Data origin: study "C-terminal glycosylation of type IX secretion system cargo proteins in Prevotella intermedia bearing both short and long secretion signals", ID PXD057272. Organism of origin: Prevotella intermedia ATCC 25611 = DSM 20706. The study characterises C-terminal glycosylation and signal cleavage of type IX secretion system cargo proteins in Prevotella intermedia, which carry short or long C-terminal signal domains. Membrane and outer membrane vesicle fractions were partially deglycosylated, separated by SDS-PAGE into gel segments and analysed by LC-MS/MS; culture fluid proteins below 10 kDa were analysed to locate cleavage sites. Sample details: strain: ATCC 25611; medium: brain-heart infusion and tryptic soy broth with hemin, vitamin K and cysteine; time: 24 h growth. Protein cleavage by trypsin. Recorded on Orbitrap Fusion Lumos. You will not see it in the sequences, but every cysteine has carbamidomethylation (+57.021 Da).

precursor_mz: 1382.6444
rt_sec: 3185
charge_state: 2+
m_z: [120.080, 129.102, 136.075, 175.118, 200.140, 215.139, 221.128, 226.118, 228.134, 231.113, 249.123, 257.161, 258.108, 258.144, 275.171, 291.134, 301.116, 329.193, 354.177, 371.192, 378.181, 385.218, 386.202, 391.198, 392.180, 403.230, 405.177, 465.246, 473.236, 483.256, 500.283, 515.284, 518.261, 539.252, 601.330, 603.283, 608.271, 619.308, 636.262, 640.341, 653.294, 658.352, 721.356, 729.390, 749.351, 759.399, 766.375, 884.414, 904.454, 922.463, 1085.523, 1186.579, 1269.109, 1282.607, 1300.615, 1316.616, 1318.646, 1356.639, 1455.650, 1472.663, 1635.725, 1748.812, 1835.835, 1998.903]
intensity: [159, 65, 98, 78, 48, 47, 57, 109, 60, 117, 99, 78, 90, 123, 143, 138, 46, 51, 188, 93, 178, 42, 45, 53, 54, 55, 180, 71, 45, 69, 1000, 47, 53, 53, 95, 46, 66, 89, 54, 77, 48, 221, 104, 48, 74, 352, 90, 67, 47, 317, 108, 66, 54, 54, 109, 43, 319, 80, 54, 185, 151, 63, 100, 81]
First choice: FTFE(me)NLYSLYGDNTYYTGTPQQK
Confidence: 0.90
Modified residues: methylation on E4
Formula: C128H178N28O41
Theoretical neutral mass: 2763.2704 Da
Matched intensity: 82%
Bond coverage: 18 of 22
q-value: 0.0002
Source protein: Uncharacterized protein (CTI18_03575, A0A2G8IAC2)
Location: 597-619
Organism: Prevotella intermedia
Order not shown by the fragments: F1-T2, F3-E4, G11-D12, Q22-K23
Fragment matches: imm(F) at 120.08; y1-H2O at 129.10; imm(Y) at 136.08; int. NL-CO at 200.14; a2 at 221.13; int. PQ at 226.12; int. NL at 228.13; b2-H2O at 231.11; b2 at 249.12; y2-H2O at 257.16; int. E(me)N at 258.11; y2-NH3 at 258.14; y2 at 275.17; int. FE(me) at 291.13; int. PQQ at 354.18; int. E(me)NL at 371.19; b3-H2O at 378.18; y3-H2O at 385.22; y3-NH3 at 386.20; int. NLY at 391.20; int. TFE(me) at 392.18; y3 at 403.23; int. FE(me)N at 405.18; y4-NH3 at 483.26; y4 at 500.28; int. FE(me)NL at 518.26; b4 at 539.25; y5 at 601.33; b5-NH3 at 636.26; y6-H2O at 640.34; b5 at 653.29; y6 at 658.35; b6-NH3 at 749.35; y7 at 759.40; b6 at 766.38; y8-H2O at 904.45; y8 at 922.46; y9 at 1085.52; y10 at 1186.58; y11-H2O at 1282.61; y11 at 1300.62; y13-NH3 at 1455.65; y13 at 1472.66; y14 at 1635.73; y15 at 1748.81; y16 at 1835.84; y17 at 1998.90